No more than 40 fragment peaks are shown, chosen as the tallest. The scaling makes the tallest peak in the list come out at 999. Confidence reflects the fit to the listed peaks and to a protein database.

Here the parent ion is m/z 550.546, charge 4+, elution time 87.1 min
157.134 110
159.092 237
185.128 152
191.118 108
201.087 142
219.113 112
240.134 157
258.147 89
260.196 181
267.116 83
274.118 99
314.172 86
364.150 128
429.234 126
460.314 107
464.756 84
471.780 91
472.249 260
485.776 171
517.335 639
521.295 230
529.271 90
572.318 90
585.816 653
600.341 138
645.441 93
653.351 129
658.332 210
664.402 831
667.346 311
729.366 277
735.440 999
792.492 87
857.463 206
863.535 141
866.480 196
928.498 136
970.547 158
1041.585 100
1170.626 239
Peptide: KRTVDWALAEYMAFGSLLK
Assignment confidence: very strong
PTMs: none
Explained intensity: 81%
Backbone bonds with an ion: 11 of 18
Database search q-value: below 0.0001
Neutral mass: 2198.155 Da
Stretches of unproven order: K1-D5, W6-A7, S16-L17, L18-K19
Peak annotations: 157.13 -> internal-AL-CO; 159.09 -> W immonium; 185.13 -> internal-AL; 191.12 -> internal-AF-CO; 201.09 -> internal-AE; 219.11 -> internal-AF; 240.13 -> internal-GSL-H2O; 258.15 -> internal-GSL; 260.20 -> y2; 314.17 -> internal-LAE; 364.15 -> internal-AEY; 429.23 -> b7++; 460.31 -> y4; 472.25 -> internal-RTVD; 485.78 -> b8++; 517.34 -> y5; 521.30 -> b9++; 585.82 -> b10++; 600.34 -> b5; 664.40 -> y6; 667.35 -> b11++; 735.44 -> y7; 857.46 -> b7; 866.48 -> y8; 970.55 -> b8; 1041.59 -> b9; 1170.63 -> b10

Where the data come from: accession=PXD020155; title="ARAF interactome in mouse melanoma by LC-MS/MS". Derived from Mus musculus. Conditions of this sample: strain: NRAS-mutated mouse melanoma cells; material: cultured melanoma cells; medium: HAM F-12 with 10% fetal bovine serum; extract: anti-ARAF immunoprecipitation, on-bead tryptic digest. Cleavage enzyme: trypsin. These are HCD spectra acquired on Q Exactive HF-X.